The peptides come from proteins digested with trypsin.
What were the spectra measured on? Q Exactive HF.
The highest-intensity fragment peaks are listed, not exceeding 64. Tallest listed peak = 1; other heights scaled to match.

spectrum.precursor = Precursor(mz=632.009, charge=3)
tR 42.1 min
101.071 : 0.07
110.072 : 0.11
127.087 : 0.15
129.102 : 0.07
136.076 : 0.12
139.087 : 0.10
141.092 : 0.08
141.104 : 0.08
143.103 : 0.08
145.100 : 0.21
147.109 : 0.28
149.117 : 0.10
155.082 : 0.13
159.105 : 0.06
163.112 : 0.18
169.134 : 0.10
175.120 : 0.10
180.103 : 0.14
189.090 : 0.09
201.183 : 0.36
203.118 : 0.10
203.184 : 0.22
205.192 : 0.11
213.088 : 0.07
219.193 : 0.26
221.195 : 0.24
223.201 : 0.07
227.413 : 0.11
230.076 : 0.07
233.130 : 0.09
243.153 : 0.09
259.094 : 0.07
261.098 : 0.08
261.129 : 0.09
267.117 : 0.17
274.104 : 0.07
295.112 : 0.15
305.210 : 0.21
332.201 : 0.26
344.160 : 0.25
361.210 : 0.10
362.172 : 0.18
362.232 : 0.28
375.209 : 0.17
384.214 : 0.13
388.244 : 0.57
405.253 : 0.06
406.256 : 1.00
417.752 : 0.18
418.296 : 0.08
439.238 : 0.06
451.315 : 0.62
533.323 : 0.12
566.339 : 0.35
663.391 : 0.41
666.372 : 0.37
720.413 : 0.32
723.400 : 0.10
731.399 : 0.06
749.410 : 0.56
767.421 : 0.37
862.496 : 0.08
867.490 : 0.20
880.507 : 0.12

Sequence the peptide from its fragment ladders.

Neutral mass 1893.005 Da (precursor m/z 632.009, 3+).

The y series is read from the C-terminus and starts from water plus a proton (19.018):
y1 451.315: +432.297 = K(+304.21)
y2 566.339: +115.024 = D
y3 663.391: +97.052 = P
y4 720.413: +57.022 = G
y5 867.490: +147.077 = F
Gap between the last y ion and the whole peptide (MH+): 1026.52 = a gap that this step does not resolve

b series, read from the N-terminus, starting from a proton (1.007):
b1 406.256: +405.249 = T with the terminal +304.21
b3 666.372: +260.116 = a gap that fits L/I + M(+15.99), or P + Y (order open)
b4 767.421: +101.049 = T
b5 880.507: +113.086 = L/I

From b 880.507, y 867.490 and the neutral mass: 147.02 = M(+15.99)

From these steps alone: [iTRAQ8plex]-T{260.116}TLM[Oxidation]FGPDK[iTRAQ8plex]. Any L could be I.

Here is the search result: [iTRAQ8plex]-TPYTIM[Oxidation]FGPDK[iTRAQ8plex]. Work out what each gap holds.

- PY: calculated 260.116, observed 260.116
Its calculated mass is 1893.017 Da, and the precursor gives 1893.005.

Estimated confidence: very strong, 99%
Fragment matches:
451.32	y1
566.34	y2
663.39	y3
332.20	y3++
720.41	y4
867.49	y5
406.26	b1
666.37	b3
767.42	b4
880.51	b5
749.41	b4-H2O
862.50	b5-H2O
127.09	GP-CO internal
155.08	GP internal
213.09	PD internal
344.16	TIM[Oxidation]-H2O internal
362.17	TIM[Oxidation] internal
136.08	Y immonium
305.21	whole tag